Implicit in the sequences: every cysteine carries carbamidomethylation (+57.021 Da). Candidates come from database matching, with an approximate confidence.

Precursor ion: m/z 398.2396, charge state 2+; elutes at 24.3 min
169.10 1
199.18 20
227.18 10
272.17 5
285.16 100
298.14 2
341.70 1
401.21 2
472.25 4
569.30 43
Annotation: y2 +PR (272.17); y3 +E (401.21); y4 +A (472.25); y5 +P (569.30); y5^2+ (285.16); y6^2+ +L (341.70); b2 +LL (227.18); a2 (199.18); int. PA (169.10); int. PAE (298.14)
Plausible peptides:
#1 LLPAEPR - firm, 99%
Mods: none
Formula: C36H62N10O10
Precursor error: -0.5 ppm
Matched intensity: 100%
Backbone bonds with an ion: 5 of 6

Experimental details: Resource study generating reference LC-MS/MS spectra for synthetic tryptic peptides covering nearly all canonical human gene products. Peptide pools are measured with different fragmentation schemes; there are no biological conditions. Sample conditions: run type: standard. The spectra were recorded with HCD fragmentation. Sample: chemically synthesised peptides.